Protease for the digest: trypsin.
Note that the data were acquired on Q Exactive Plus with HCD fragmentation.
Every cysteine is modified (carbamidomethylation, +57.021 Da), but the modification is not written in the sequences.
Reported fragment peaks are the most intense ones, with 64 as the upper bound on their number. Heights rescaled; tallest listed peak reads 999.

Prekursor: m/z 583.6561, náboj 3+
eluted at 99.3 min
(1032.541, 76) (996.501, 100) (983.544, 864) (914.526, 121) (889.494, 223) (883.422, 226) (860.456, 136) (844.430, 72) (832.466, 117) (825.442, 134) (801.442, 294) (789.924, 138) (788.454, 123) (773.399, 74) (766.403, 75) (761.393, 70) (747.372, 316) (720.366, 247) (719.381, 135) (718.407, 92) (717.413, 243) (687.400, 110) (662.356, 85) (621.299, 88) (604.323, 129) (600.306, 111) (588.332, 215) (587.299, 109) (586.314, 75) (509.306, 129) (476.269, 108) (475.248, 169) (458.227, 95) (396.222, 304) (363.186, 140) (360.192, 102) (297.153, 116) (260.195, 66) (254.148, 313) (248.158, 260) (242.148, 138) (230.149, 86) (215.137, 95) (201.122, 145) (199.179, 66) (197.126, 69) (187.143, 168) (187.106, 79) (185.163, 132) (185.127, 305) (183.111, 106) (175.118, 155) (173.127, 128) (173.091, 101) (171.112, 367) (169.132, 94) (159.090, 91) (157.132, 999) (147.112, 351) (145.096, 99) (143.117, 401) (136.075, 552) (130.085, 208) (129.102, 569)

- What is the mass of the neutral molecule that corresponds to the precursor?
  Using (m/z − 1.00728) × 3, the mass is 1747.946 Da.

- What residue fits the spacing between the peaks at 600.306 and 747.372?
  gap=147.066; residue=phenylalanine (F); residue mass=147.068

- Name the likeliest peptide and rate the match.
  VAGTRDFITALQLDTK
Posterior probability: 99%

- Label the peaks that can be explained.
  y1-H2O 129.102
y1-NH3 130.085
a2 143.117
y1 147.112
b2 171.112
y3-H2O(2+) 173.091
y2-H2O 230.149
y2 248.158
y3 363.186
y4 476.269
y5-H2O 586.314
y5-NH3 587.299
b6 600.306
y5 604.323
y6 717.413
a7 719.381
b7 747.372
y7 788.454
y14(2+) 789.924
y15(2+) 825.442
a8 832.466
b8 860.456
y8 889.494
b10 1032.541

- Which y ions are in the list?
  y1, y2, y3, y4, y5, y6, y7, y8, y14 and y15.

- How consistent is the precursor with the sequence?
  Error -0.2 ppm vs. calculated m/z 583.6562.